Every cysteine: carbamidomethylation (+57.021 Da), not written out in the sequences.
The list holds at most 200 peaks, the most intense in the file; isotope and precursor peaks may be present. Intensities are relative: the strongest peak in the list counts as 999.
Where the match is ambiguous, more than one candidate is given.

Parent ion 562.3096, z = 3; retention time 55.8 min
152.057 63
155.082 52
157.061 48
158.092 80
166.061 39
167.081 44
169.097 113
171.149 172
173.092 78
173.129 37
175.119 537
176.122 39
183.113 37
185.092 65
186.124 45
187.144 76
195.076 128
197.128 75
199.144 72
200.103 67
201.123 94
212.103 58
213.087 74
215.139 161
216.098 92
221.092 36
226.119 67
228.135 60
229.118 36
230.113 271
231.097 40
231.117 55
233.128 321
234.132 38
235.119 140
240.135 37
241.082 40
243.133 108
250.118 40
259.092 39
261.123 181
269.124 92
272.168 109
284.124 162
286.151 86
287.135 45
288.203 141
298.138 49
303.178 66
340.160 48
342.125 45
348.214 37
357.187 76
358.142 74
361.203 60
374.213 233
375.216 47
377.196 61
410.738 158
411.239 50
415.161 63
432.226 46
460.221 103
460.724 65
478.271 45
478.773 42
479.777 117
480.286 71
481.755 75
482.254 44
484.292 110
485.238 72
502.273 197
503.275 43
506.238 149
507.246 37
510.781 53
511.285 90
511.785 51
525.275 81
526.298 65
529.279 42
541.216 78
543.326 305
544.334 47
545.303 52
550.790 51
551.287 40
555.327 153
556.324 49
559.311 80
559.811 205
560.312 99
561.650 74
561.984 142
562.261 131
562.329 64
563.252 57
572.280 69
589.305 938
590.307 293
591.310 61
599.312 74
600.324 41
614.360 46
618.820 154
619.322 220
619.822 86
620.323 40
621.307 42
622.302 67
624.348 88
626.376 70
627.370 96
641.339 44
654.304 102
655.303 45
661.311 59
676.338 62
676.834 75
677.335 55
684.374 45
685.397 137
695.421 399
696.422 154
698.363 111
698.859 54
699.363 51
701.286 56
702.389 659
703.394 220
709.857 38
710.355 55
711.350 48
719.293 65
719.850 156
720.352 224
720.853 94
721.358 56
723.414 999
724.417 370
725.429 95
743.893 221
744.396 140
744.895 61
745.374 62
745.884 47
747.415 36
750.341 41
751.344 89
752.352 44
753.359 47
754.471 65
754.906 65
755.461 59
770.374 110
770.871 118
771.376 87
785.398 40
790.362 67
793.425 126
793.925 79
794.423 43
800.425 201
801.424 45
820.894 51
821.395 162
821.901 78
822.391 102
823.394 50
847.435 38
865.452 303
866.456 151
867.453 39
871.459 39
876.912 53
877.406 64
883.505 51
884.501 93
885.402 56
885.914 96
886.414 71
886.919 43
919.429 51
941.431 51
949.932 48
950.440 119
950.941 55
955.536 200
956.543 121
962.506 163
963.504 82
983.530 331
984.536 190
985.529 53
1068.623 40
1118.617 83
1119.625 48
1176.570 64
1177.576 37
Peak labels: 175.12 y(1) +R, 303.18 y(2) +Q, 374.21 y(3) +A, 502.27 y(4) +Q, 589.31 y(5) +S, 702.39 y(6) +L, 865.45 y(7) +Y, 962.51 y(8) +P, 481.76 y(8)²⁺, 743.89 y(13)²⁺, 793.43 y(14)²⁺ +V, 199.14 b(2) +VV, 484.29 b(4) +ER, 555.33 b(5) +A, 723.41 b(7) +PA, 410.74 b(8)²⁺ +P, 983.53 b(9) +Y, 158.09 y(1)-NH3, 286.15 y(2)-NH3, 357.19 y(3)-NH3, 572.28 y(5)-NH3, 684.37 y(6)-H2O, 847.44 y(7)-H2O, 171.15 a(2), 695.42 a(7), 955.54 a(9), 169.10 int. AP, 173.13 int. LS-CO, 183.11 int. LS-H2O, 200.10 int. QA, 201.12 int. LS, 216.10 int. SQ, 229.12 int. VE, 233.13 int. PY-CO, 240.14 int. APA, 261.12 int. PY, 269.12 int. SQA-H2O, 287.14 int. SQA, 176.12 y(1) M+1, 234.13 int. PY-CO M+1, 375.22 y(3) M+1, 411.24 b(8)²⁺ M+1, 482.25 y(8)²⁺ M+1, 503.28 y(4) M+1, 590.31 y(5) M+1, 591.31 y(5) M+2, 696.42 a(7) M+1, 703.39 y(6) M+1, 724.42 b(7) M+1, 744.40 y(13)²⁺ M+1, 744.90 y(13)²⁺ M+2, 793.93 y(14)²⁺ M+1, 794.42 y(14)²⁺ M+2, 866.46 y(7) M+1, 867.45 y(7) M+2, 956.54 a(9) M+1, 963.50 y(8) M+1, 984.54 b(9) M+1
Call: VVERAPAPYLSQAQR
How sure: high, 99%
Formula: C74H121N23O22
Theoretical neutral mass: 1683.9057 Da
Explained intensity: 48%
Bonds covered: 12 of 14
Protein's organism: Ruegeria pomeroyi
Measured neutral mass: 1683.907 Da

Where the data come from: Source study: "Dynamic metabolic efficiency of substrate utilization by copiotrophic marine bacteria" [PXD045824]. Species in the dataset: Alteromonas macleodii and Ruegeria pomeroyi DSS-3. Sample details: strain: DSS-3; material: cells; medium: glucose + acetate. For digestion, trypsin was used. Mass spectrometer: Orbitrap Fusion.